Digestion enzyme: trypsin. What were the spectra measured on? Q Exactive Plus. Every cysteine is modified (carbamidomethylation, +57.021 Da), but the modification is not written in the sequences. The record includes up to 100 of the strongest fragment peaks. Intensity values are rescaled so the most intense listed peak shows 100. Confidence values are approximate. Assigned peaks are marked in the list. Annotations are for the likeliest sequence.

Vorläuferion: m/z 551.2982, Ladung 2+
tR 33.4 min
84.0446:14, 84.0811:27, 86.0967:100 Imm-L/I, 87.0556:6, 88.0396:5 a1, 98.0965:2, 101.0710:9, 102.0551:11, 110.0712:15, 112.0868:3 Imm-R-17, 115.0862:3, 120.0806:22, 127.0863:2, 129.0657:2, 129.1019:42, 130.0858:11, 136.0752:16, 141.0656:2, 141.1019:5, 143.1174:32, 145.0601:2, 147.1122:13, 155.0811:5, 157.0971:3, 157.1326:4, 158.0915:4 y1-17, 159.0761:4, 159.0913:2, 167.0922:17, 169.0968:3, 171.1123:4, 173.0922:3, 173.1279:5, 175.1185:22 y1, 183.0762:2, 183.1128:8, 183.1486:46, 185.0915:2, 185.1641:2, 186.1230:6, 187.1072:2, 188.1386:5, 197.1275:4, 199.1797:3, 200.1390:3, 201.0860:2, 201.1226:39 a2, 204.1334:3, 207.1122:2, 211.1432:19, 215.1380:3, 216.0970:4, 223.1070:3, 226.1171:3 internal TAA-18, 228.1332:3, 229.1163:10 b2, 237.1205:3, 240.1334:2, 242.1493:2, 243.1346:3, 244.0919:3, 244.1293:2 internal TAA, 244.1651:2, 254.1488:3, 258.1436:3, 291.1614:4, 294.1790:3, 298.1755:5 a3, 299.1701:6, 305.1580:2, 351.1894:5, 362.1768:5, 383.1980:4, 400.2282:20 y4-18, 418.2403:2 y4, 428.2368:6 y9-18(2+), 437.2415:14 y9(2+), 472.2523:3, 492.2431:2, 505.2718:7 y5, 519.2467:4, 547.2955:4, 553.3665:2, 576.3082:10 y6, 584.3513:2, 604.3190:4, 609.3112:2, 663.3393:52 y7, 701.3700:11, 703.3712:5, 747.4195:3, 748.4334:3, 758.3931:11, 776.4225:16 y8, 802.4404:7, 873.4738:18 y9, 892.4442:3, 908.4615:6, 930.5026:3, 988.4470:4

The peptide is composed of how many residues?
The peptide is 11 residues long.

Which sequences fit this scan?
1. DIPLSASTAAR | 99%
Another precursor seems to contribute: LDDGPGFPGAR [z=2] - y5 = 547.2955, y6 = 604.3190, y7 = 701.3700, y8 = 758.3931, y10 = 988.4470